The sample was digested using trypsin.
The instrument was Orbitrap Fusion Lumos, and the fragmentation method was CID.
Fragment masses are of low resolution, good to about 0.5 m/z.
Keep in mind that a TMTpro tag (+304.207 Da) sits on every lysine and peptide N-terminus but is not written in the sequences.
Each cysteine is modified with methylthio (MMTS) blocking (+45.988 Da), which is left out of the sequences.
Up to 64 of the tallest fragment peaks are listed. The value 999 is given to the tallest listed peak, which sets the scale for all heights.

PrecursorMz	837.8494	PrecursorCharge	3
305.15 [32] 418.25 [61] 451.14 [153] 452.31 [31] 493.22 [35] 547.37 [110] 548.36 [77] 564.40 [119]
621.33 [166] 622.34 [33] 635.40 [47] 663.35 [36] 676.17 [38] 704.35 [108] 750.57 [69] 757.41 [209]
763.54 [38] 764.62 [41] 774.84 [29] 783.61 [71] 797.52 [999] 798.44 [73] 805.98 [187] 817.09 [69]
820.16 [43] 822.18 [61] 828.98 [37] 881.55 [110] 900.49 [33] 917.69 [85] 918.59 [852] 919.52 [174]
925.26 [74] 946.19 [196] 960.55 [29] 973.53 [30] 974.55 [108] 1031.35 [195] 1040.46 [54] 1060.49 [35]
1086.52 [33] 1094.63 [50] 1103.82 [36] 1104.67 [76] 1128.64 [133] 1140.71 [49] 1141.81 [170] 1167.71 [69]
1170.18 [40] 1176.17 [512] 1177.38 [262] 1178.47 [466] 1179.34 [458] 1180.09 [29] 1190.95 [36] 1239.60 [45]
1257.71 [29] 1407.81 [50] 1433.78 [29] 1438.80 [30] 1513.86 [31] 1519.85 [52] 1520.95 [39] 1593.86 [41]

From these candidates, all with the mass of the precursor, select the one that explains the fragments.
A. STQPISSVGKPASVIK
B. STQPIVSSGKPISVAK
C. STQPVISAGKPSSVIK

A, namely STQPISSVGKPASVIK.

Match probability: 0.99
Explained peaks:
m/z 564.40: y2
m/z 663.35: y3
m/z 750.57: y4
m/z 918.59: y6
m/z 1407.81: y8
m/z 704.35: y8++
m/z 946.19: y13++
m/z 493.22: b2
m/z 621.33: b3
m/z 1104.67: b8
m/z 1593.86: b10
m/z 881.55: b12++
m/z 925.26: b13++
m/z 974.55: b14++
m/z 1031.35: b15++
m/z 547.37: y2-NH3
m/z 797.52: y10++ or b10++
m/z 622.34: b3 13C
m/z 919.52: y6 13C